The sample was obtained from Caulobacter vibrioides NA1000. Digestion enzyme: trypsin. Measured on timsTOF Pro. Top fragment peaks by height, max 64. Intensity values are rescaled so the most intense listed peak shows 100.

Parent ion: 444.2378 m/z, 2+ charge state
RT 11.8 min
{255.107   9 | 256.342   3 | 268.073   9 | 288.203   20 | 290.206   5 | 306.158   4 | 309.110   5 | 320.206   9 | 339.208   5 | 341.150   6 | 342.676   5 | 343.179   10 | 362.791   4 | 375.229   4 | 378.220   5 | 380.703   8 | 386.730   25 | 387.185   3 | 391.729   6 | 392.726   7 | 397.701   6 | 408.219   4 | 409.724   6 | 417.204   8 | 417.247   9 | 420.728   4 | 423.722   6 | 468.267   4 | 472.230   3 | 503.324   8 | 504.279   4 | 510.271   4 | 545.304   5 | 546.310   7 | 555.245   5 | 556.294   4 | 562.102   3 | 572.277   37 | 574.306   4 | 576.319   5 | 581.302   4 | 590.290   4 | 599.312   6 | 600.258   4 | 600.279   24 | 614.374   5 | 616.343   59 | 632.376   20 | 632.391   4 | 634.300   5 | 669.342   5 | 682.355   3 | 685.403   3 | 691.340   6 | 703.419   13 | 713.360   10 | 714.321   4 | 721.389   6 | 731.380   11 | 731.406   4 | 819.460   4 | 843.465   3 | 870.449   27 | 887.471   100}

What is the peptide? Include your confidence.
#1 DRAQELR - firm

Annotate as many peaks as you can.
255.107: b2-17; 288.203: y2; 386.730: y6(2+); 417.247: y3; 545.304: y4; 572.277: a5; 599.312: y5-17; 600.279: b5; 616.343: y5; 713.360: b6; 887.471: precursor

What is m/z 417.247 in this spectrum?
At m/z 417.247 the ion is y3, which denotes the last 3 residues (ELR), charge 1+.

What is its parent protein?
Acetyl-coenzyme A carboxylase carboxyl transferase subunit alpha (accA, B8H2N7), residues 43 to 49.

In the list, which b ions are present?
b5 and b6.